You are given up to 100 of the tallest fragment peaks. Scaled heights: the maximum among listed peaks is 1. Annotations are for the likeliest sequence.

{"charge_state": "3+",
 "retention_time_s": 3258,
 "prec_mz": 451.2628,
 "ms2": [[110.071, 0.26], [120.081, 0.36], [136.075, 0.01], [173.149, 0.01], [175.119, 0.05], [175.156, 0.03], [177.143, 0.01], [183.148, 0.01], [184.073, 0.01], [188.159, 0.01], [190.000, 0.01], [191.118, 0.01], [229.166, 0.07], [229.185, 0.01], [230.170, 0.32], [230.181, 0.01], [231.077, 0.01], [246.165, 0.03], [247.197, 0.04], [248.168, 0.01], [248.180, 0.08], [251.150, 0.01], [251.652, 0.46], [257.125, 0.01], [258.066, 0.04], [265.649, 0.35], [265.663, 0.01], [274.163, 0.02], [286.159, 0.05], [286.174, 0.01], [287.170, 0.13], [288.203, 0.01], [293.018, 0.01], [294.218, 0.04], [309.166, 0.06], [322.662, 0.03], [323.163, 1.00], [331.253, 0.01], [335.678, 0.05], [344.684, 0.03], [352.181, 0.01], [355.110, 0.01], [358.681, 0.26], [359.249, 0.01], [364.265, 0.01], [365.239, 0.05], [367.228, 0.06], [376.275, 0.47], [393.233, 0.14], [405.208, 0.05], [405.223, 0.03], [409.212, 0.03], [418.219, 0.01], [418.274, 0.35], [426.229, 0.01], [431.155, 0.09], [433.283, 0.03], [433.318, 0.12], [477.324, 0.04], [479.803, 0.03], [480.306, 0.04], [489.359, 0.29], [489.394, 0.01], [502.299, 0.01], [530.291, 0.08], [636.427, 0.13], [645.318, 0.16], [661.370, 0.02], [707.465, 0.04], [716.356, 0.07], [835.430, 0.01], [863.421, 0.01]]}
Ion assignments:
mz,ion
323.16,b3^2
376.28,y1
120.08,F immonium
265.65,b2^2
230.17,cleaved tag
489.36,y2
358.68,b4^2
110.07,H immonium
645.32,b3
393.23,b1
636.43,y3
530.29,b2
716.36,b4
365.24,a1
707.47,y4
502.30,a2
136.08,Y immonium
863.42,b5
835.43,a5
359.25,y1-NH3
Hits: {"(tmt)-YHDAFLK(tmt)": "near certain, 99%"}
PTMs: a TMT 6/10/11-plex tag on the N-terminus and a TMT 6/10/11-plex tag on K7
Molecular formula: C59[13C]8H100N12[15N]2O15
Calculated mass: 1350.7702 Da
Precursor error: -2.7 ppm
Backbone bonds with an ion: 6 of 6
Source protein: Probable ATP-dependent helicase PF08_0048 (PF08_0048, C0H4W3)
Position in protein: 1746-1752
Organism: Plasmodium falciparum
Observed mass: 1350.767 Da
Peptide ends: one end was not made by the enzyme

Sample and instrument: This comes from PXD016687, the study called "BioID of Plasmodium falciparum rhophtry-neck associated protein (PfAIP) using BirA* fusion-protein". The origin of the sample is Plasmodium falciparum. Sample conditions: material: schizont-infected erythrocytes; genotype: PfAIP-2xFKBP-GFP with mCherry-FRB-BirA* ligase; extract: streptavidin enrichment of biotinylated proteins; method: TMT labelling, nanoLC-MS/MS Q Exactive Plus, positive DDA; mixed samples: rapalog-treated and untreated. Enzyme used for proteolysis: trypsin.